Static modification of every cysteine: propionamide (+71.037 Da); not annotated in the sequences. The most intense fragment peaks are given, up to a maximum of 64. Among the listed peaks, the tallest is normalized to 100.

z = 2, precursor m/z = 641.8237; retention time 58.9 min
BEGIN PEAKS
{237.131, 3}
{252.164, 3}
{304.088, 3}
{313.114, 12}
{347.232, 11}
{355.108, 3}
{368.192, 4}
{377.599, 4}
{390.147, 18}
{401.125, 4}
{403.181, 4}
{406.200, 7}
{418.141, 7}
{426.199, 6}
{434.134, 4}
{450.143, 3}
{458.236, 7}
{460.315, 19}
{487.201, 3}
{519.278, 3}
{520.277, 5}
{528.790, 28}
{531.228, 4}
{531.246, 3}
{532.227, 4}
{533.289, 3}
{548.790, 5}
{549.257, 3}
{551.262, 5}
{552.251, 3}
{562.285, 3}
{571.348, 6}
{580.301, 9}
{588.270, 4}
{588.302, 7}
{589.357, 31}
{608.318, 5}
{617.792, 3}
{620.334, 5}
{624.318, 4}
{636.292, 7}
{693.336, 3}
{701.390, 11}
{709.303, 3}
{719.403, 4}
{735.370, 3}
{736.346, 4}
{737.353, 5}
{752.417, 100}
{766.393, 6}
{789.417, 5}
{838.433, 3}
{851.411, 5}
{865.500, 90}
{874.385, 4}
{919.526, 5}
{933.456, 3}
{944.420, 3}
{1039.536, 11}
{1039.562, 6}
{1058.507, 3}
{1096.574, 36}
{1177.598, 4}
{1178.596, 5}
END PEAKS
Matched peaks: 347.232 -> y(3) +TVK | 460.315 -> y(4) +L | 589.357 -> y(5) +E | 752.417 -> y(6) +Y | 865.500 -> y(7) +L | 1039.562 -> y(8) +C | 520.277 -> y(8)(2+) | 1096.574 -> y(9) +G | 548.790 -> y(9)(2+) | 418.141 -> b(4) | 531.228 -> b(5) +L | 571.348 -> y(5)-H2O | 390.147 -> a(4) | 406.200 -> LYE internal
Candidates, best first:
* DAGCLYELTVK (high)
Modifications: only the fixed ones | Explained intensity: 57% | Backbone bonds with an ion: 7 of 10 | Protein's organism: Homo sapiens | Precursor neutral mass: 1281.633 Da | Cleavage: one end was not made by the enzyme | Residues whose order the peaks leave open: D1-A2, T9-K11

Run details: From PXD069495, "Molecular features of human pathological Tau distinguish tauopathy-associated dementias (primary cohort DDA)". The biological material was derived from Homo sapiens. The digestion used trypsin. Run on timsTOF Pro.